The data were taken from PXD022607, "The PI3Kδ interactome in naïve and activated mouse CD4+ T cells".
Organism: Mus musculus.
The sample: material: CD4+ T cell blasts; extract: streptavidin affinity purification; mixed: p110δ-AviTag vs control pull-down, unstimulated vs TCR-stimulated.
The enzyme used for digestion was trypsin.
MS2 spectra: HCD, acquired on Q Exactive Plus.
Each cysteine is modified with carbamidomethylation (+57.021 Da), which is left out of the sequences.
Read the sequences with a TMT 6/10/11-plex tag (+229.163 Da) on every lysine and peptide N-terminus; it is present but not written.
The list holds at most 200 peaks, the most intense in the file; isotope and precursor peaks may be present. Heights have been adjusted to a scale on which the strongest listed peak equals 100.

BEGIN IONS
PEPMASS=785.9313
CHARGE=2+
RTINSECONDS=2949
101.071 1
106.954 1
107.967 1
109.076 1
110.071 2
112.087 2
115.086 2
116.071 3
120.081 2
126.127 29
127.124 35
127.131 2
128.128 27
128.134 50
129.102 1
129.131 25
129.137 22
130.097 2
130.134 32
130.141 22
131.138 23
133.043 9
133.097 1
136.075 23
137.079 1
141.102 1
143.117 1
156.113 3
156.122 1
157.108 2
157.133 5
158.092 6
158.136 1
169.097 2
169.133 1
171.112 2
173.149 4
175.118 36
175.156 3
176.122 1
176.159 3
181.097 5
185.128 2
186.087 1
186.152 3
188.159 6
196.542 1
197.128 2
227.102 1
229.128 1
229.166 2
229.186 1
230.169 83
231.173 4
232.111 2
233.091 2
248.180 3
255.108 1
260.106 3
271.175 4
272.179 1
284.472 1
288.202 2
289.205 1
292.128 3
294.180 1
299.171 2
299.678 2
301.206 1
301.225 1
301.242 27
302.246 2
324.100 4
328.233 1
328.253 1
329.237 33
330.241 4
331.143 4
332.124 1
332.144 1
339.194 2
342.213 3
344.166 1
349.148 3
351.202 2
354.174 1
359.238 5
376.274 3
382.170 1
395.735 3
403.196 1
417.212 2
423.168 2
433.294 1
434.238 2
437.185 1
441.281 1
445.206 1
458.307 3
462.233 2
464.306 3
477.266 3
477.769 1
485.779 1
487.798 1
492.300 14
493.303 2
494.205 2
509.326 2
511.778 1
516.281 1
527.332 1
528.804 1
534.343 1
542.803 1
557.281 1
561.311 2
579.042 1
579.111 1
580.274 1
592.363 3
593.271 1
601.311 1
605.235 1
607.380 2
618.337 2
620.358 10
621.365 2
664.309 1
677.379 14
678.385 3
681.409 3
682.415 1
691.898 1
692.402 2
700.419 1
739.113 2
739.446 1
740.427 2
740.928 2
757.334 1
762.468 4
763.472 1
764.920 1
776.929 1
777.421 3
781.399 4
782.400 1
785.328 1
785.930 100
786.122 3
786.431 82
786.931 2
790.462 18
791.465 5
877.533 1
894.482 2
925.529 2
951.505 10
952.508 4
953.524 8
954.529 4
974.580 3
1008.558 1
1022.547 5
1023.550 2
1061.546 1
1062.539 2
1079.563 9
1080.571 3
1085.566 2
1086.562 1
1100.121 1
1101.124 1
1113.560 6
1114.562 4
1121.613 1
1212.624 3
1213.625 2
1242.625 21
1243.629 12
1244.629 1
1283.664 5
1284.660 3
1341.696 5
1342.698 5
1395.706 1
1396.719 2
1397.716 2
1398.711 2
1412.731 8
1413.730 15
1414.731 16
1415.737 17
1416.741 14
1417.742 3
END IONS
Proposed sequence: VYQGLYCVAIR
Confidence: very strong
Modifications: only the fixed ones
Monoisotopic mass: 1569.8540 Da
Mass error: -3.8 ppm
Share of listed intensity explained: 81%
Backbone bonds with an ion: 10 of 10
Protein match: 26S proteasome non-ATPase regulatory subunit 6 (Psmd6, Q99JI4)
Location: 182-192
Species: Mus musculus
Observed mass: 1569.848 Da
Peaks accounted for:
- 101.071: imm(Q)
- 112.087: imm(R-17)
- 126.127: reporter ion
- 127.124: reporter ion
- 127.131: reporter ion
- 128.128: reporter ion
- 128.134: reporter ion
- 129.131: reporter ion
- 129.137: reporter ion
- 130.134: reporter ion
- 130.141: reporter ion
- 131.138: reporter ion
- 133.043: imm(C(cam))
- 136.075: imm(Y)
- 137.079: imm(Y) 13C
- 143.117: int(GL-28)
- 157.108: y1-18
- 157.133: int(AI-28)
- 158.092: y1-17
- 158.136: int(AI-28) 13C
- 171.112: int(GL)
- 175.118: y1
- 176.122: y1 13C
- 185.128: int(AI)
- 186.087: int(QG)
- 230.169: tag ion
- 231.173: tag ion 13C
- 232.111: int(CV-28)
- 260.106: int(CV)
- 271.175: y2-17
- 272.179: y2-17 13C
- 288.202: y2
- 289.205: y2 13C
- 292.128: int(YQ)
- 299.171: int(QGL)
- 301.242: a1
- 302.246: a1 13C
- 324.100: int(YC)
- 329.237: b1
- 330.241: b1 13C
- 331.143: int(CVA)
- 332.144: int(CVA) 13C
- 342.213: y3-17
- 349.148: int(YQG)
- 359.238: y3
- 423.168: int(YCV)
- 437.185: int(LYC)
- 441.281: y4-17
- 458.307: y4
- 462.233: int(YQGL)
- 464.306: a2
- 492.300: b2
- 493.303: b2 13C
- 494.205: int(GLYC)
- 592.363: a3
- 601.311: y5-17
- 618.337: y5
- 620.358: b3
- 621.365: b3 13C
- 677.379: b4
- 678.385: b4 13C
- 762.468: a5
- 763.472: a5 13C
- 776.929: prec-18^2+
- 777.421: prec-17^2+
- 781.399: y6
- 782.400: y6 13C
- 785.930: prec^2+
- 786.431: prec^2+ 13C
- 786.931: prec^2+ 13C2
- 790.462: b5
- 791.465: b5 13C
- 894.482: y7
- 925.529: a6
- 951.505: y8
- 952.508: y8 13C
- 953.524: b6
- 954.529: b6 13C
- 1062.539: y9-17
- 1079.563: y9
- 1080.571: y9 13C
- 1085.566: a7
- 1086.562: a7 13C
- 1113.560: b7
- 1114.562: b7 13C
- 1212.624: b8
- 1213.625: b8 13C
- 1242.625: y10
- 1243.629: y10 13C
- 1244.629: y10 13C2
- 1283.664: b9
- 1284.660: b9 13C